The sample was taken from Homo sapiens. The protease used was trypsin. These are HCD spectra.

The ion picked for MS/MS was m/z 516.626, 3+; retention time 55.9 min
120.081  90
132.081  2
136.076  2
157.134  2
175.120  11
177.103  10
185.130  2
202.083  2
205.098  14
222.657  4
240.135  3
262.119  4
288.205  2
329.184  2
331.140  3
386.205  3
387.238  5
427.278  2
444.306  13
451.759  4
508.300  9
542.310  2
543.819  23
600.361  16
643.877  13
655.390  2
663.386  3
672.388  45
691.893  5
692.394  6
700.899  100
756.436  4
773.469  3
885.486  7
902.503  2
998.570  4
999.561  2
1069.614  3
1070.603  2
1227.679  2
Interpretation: FGGSLALETLDLRR (prob. 99%)
Modifications: none
Cleavages seen: 10 of 13
Source protein: Transforming growth factor beta activator LRRC33 (NRROS, Q86YC3)
Neutral mass: 1546.856 Da
Interpreted peaks: [(120.08, "imm(F)"), (157.13, "internal-LA-CO"), (175.12, "y1"), (177.10, "a2"), (185.13, "internal-LA"), (202.08, "internal-GGS"), (205.10, "b2"), (222.66, "y3++"), (262.12, "b3"), (329.18, "internal-GSLA"), (331.14, "b4-H2O"), (387.24, "y6++"), (427.28, "y3-NH3"), (444.31, "y3"), (451.76, "y7++"), (508.30, "y8++"), (542.31, "y4-NH3"), (543.82, "y9++"), (600.36, "y10++"), (643.88, "y11++"), (655.39, "y5-NH3"), (663.39, "y12-H2O++"), (672.39, "y12++"), (691.89, "y13-H2O++"), (692.39, "y13-H2O++ M+1"), (700.90, "y13++"), (756.44, "y6-NH3"), (773.47, "y6"), (885.49, "y7-NH3"), (902.50, "y7"), (998.57, "y8-NH3"), (1069.61, "y9-NH3")]